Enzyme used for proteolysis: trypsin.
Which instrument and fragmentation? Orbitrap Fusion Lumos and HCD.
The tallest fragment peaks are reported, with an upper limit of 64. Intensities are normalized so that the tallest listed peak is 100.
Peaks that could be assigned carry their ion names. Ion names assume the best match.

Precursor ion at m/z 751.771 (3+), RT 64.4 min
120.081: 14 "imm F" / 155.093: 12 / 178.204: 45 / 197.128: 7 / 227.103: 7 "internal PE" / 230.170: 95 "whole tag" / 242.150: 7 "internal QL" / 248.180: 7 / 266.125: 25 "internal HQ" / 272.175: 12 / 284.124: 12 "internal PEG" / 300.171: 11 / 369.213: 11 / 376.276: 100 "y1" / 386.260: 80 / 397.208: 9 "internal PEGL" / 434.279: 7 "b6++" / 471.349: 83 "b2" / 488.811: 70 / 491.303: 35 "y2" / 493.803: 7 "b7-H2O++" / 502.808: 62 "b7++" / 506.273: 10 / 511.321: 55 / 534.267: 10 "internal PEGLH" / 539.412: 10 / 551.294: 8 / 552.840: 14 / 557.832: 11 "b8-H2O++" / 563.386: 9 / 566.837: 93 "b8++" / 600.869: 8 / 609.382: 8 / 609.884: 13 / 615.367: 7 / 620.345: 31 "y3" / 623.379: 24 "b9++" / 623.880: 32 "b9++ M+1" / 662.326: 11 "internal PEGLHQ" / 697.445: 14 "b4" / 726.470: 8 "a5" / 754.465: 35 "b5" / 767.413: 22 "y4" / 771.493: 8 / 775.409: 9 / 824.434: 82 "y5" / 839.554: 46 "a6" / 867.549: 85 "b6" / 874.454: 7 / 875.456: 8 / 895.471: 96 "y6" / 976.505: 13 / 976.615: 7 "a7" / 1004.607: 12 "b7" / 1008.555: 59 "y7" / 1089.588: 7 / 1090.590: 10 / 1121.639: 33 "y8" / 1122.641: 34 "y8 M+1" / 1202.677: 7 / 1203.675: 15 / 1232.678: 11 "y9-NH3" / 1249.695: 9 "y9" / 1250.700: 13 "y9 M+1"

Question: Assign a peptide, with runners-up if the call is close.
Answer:
- LK(tmt)PEGLHQLLAGFEDK(tmt)	very strong

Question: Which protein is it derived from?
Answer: Inosine triphosphate pyrophosphatase (Itpa, Q9D892), residues 95 to 110.

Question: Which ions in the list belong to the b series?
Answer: b2, b4, b5, b6, b7, b8 and b9.

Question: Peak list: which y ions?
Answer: y1, y2, y3, y4, y5, y6, y7, y8 and y9.